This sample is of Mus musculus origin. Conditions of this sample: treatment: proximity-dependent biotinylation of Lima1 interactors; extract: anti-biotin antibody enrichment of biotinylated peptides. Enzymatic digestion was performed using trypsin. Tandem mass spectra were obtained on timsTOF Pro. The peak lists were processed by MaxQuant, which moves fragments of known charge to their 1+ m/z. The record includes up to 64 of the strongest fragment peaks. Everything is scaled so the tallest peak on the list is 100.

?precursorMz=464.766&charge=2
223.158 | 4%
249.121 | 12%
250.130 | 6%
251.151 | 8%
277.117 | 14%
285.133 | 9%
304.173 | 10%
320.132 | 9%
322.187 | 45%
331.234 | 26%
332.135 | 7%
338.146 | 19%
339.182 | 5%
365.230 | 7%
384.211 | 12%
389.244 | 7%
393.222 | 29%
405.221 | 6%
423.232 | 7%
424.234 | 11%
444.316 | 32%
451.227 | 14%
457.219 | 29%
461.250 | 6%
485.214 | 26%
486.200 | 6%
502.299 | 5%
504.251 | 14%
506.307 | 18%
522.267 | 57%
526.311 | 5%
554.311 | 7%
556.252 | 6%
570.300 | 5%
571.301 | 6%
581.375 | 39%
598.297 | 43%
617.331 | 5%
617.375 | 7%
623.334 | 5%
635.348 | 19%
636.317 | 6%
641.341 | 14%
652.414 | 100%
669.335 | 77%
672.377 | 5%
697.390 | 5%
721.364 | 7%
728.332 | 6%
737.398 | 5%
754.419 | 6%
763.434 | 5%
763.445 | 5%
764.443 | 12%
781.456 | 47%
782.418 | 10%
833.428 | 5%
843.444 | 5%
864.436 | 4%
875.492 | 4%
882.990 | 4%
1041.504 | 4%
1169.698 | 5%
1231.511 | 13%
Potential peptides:
#1 FEAHLAIK - 99%
PTMs: none
Elemental formula: C44H69N11O11
Intensity explained: 62%
Cleavages seen: 7 of 7
Source protein: DDB1- and CUL4-associated factor 1 (Dcaf1, Q80TR8)
Protein positions: 527-534
Organism: Mus musculus
Precursor neutral mass: 927.517 Da
Residues whose order the peaks leave open: none
Matched peaks:
652.414	y6
669.335	b6
781.456	y7
322.187	internal-AHL
598.297	b5
581.375	y5
444.316	y4
393.222	internal-AHLA
457.219	a4
331.234	y3
485.214	b4
338.146	internal-EAH
451.227	internal-EAHL
641.341	a6
277.117	b2
249.121	a2
782.418	b7
251.151	internal-HL
754.419	a7
763.445	y7-H2O
570.300	a5